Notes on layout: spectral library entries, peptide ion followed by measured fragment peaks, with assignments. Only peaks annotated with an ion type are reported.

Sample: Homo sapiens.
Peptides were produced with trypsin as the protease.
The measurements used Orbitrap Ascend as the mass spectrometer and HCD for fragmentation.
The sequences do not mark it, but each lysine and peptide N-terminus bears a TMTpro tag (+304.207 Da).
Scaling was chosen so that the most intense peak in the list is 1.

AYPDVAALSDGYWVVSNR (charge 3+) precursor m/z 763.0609
136.076	0.101 Y immonium
158.093	0.020 y1-NH3+
159.091	0.141 W immonium
175.119	0.105 y1+
201.124	0.023 int. LS
213.087	0.115 int. PD
258.160	0.029 int. WV-CO
260.087	0.031 int. SDG
272.135	0.027 y2-NH3+
286.155	0.022 int. WV
289.162	0.071 y2+
305.215	0.023 cleaved tag
312.155	0.034 int. PDV
348.257	0.018 a1+
350.150	0.021 int. YW
359.166	0.028 y3-NH3+
376.195	0.216 y3+
376.252	0.109 b1+
407.170	0.030 int. GYW
458.233	0.025 y4-NH3+
475.262	0.197 y4+
511.320	0.037 a2+
522.200	0.019 int. DGYW
539.314	0.416 b2+
574.331	0.168 y5+
751.394	1.000 b4+
760.408	0.271 y6+
850.461	0.195 b5+
921.498	0.160 b6+
923.478	0.096 y7+
980.494	0.311 y8+
992.535	0.243 b7+
1095.521	0.184 y9+
1105.616	0.053 b8+
1164.546	0.031 y10-H2O+
1182.552	0.446 y10+
1295.638	0.121 y11+
1366.680	0.040 y12+
1367.674	0.061 y12+ 13C
1437.715	0.035 y13+
1499.776	0.020 a12+
1527.755	0.019 b12+
Match confidence: almost certain, 99%

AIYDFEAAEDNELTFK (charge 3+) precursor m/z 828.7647
120.081	0.674 F immonium
136.076	0.070 Y immonium
173.092	0.033 int. EA-CO
201.087	0.095 int. EA
215.139	0.055 int. LT
226.082	0.072 int. NE-H2O
230.076	0.038 int. DN
244.092	0.068 int. NE
245.077	0.033 int. ED
249.124	0.034 int. TF
272.123	0.032 int. EAA
277.117	0.126 int. FE
279.097	0.045 int. YD
305.214	0.092 cleaved tag
341.108	0.048 int. EDN-H2O
348.257	0.030 a1+
357.177	0.031 int. NEL
359.119	0.084 int. EDN
376.250	0.182 b1+
387.150	0.034 int. AAED
392.146	0.050 int. DFE
451.320	0.715 y1+
488.162	0.042 int. EDNE
489.336	0.336 b2+
598.389	0.593 y2+
652.399	0.257 b3+
681.424	0.038 y3-H2O+
699.436	0.721 y3+
767.425	1.000 b4+
794.511	0.036 y4-H2O+
812.519	0.286 y4+
886.504	0.044 a5+
914.496	0.343 b5+
941.559	0.054 y5+
1015.537	0.058 a6+
1043.539	0.409 b6+
1055.600	0.044 y6+
1114.574	0.405 b7+
1185.610	0.170 b8+
1314.647	0.093 b9+
1429.676	0.064 b10+
Match confidence: almost certain, 99%

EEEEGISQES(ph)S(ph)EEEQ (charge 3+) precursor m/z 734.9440
147.076	0.529 y1+
216.098	0.096 int. SQ
258.109	0.201 y2-H2O+
259.093	0.143 y2-NH3+
276.119	0.095 y2+
434.257	0.157 b1+
563.299	0.198 b2+
692.344	0.348 b3+
821.383	0.304 b4+
878.404	1.000 b5+
963.495	0.119 a6+
991.487	0.591 b6+
1060.510	0.109 b7-H2O+
1078.518	0.243 b7+
1206.582	0.154 b8+
Match confidence: almost certain, 98%

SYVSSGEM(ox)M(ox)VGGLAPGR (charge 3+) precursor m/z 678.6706
175.120	0.109 y1+
312.165	0.174 y3-NH3+
329.192	0.533 y3+
334.108	0.193 int. GEM(ox)
400.230	0.215 y4+
570.337	0.160 y6+
627.359	1.000 y7+
654.378	0.596 b3+
726.424	0.372 y8+
741.410	0.274 b4+
828.438	0.185 b5+
1014.505	0.292 b7+
Match confidence: almost certain, 99%